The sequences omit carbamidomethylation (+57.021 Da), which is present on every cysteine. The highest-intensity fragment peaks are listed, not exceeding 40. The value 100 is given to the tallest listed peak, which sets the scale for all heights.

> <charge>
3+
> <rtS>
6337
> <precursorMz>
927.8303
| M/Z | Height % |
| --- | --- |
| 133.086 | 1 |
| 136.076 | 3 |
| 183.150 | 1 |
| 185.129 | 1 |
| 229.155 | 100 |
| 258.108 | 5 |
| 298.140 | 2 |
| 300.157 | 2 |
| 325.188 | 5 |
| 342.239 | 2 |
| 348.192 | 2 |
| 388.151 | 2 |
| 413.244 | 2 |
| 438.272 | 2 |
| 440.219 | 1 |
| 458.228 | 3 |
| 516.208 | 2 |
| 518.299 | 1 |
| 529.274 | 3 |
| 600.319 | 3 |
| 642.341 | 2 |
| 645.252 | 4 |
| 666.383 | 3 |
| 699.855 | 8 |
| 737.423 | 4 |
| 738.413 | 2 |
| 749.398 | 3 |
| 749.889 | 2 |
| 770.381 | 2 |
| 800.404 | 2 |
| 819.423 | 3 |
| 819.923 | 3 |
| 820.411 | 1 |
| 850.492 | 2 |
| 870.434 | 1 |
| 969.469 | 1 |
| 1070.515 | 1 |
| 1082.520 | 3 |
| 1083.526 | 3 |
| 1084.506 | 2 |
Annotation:
mz,ion
185.129,internal-IA
229.155,y2
258.108,internal-ADA
300.157,internal-LAD
529.274,b5
600.319,b6
770.381,b8-H2O
1070.515,b12
First choice: VGVCIATSGPGATNLVTGLADALLDSVPL
P(correct): 0.60
Other contenders: other (0.40)

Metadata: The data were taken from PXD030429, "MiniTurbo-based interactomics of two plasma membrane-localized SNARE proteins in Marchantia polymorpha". The biological source of the sample is Marchantia polymorpha. The protease here was trypsin. Fragmentation: HCD; instrument: Q Exactive.